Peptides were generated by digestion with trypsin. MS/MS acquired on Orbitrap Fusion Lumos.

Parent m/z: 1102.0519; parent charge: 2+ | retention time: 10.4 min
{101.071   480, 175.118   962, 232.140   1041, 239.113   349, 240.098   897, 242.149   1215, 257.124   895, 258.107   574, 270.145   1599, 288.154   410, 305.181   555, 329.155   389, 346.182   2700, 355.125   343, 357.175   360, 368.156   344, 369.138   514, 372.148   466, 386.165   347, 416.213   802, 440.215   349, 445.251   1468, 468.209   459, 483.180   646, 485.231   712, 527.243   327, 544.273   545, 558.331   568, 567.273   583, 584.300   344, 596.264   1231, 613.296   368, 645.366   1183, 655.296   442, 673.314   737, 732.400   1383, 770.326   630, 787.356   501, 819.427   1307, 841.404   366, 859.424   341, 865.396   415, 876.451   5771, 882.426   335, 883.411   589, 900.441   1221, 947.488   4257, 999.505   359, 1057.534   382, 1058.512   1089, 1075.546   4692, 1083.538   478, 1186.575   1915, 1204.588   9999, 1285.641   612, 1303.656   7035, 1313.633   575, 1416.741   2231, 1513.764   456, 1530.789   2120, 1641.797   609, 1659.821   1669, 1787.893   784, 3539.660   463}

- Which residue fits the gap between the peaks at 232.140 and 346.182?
  Here the gap is 114.042, a match for asparagine (N) with its residue mass of 114.043.

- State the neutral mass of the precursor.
  By the relation M = (m/z − 1.00728) × 2, M is 2202.089 Da.

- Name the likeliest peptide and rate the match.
  SSLQQENLVEQAGSSSLVNGR (0.99)

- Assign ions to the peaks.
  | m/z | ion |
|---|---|
| 101.071 | imm. Q |
| 175.118 | y1 |
| 232.140 | y2 |
| 240.098 | QE-18 internal |
| 242.149 | LQ internal |
| 257.124 | QQ internal |
| 258.107 | QE internal |
| 270.145 | b3-18 |
| 288.154 | b3 |
| 329.155 | y3-17 |
| 346.182 | y3 |
| 357.175 | ENL internal |
| 368.156 | QQE-18 internal |
| 372.148 | QEN internal |
| 386.165 | QQE internal |
| 416.213 | b4 |
| 445.251 | y4 |
| 485.231 | QENL internal |
| 527.243 | b5-17 |
| 544.273 | b5 |
| 558.331 | y5 |
| 645.366 | y6 |
| 673.314 | b6 |
| 732.400 | y7 |
| 770.326 | b7-17 |
| 787.356 | b7 |
| 819.427 | y8 |
| 859.424 | y9-17 |
| 876.451 | y9 |
| 882.426 | b8-18 |
| 883.411 | b8-17 |
| 900.441 | b8 |
| 947.488 | y10 |
| 999.505 | b9 |
| 1057.534 | y11-18 |
| 1058.512 | y11-17 |
| 1075.546 | y11 |
| 1186.575 | y12-18 |
| 1204.588 | y12 |
| 1285.641 | y13-18 |
| 1303.656 | y13 |
| 1416.741 | y14 |
| 1513.764 | y15-17 |
| 1530.789 | y15 |
| 1659.821 | y16 |
| 1787.893 | y17 |

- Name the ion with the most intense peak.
  m/z 1204.588: y12, the last 12 residues (EQAGSSSLVNGR), charge 1+.

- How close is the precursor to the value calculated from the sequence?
  The computed m/z is 1102.0511; the error is therefore +0.7 ppm.